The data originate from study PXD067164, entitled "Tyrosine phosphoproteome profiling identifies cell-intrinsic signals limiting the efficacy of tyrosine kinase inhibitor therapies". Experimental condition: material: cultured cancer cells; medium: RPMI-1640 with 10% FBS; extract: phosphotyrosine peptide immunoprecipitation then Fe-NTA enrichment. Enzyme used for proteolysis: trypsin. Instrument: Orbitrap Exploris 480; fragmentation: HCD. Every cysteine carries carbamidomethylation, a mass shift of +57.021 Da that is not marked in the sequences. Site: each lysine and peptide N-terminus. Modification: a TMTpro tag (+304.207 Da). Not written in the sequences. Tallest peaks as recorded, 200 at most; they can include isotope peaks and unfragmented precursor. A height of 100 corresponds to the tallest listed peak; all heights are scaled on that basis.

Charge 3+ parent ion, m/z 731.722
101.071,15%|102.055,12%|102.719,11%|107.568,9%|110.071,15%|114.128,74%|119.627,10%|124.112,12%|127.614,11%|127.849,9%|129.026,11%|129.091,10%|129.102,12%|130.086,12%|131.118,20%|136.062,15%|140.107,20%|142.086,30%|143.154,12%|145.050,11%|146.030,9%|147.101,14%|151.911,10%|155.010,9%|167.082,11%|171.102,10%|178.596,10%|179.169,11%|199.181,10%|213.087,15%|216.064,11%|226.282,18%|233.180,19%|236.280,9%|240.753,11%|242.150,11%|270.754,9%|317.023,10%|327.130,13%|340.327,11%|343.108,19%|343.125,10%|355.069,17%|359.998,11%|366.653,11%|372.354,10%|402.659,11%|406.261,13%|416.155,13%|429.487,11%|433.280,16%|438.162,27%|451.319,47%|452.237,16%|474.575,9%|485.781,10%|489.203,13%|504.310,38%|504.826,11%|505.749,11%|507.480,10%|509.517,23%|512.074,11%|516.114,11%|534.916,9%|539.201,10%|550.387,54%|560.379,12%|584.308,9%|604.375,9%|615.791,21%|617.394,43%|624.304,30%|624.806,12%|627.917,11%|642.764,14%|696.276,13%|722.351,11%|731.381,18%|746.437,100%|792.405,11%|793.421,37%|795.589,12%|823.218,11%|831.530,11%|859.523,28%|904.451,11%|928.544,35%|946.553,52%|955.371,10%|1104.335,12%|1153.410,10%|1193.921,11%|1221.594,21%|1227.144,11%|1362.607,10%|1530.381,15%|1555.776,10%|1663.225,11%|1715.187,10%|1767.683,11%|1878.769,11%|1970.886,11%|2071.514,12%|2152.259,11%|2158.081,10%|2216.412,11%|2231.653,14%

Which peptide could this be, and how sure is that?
{"QAIELSPDNQY(ph)VK": 0.99}

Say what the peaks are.
* 101.071 = imm(Q)
* 102.055 = imm(E)
* 327.130 = internal-PDN
* 451.319 = y1
* 504.310 = b2
* 550.387 = y2
* 615.791 = y7-NH3++
* 617.394 = b3
* 624.304 = y7++
* 624.806 = y7++ isotope
* 746.437 = b4
* 793.421 = y3
* 831.530 = a5
* 859.523 = b5
* 904.451 = y4-NH3
* 928.544 = b6-H2O
* 946.553 = b6

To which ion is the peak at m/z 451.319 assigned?
Peak at m/z 451.319, assigned y1: the last residue (K), charge 1+.

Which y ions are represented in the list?
y1, y2, y3 and y7.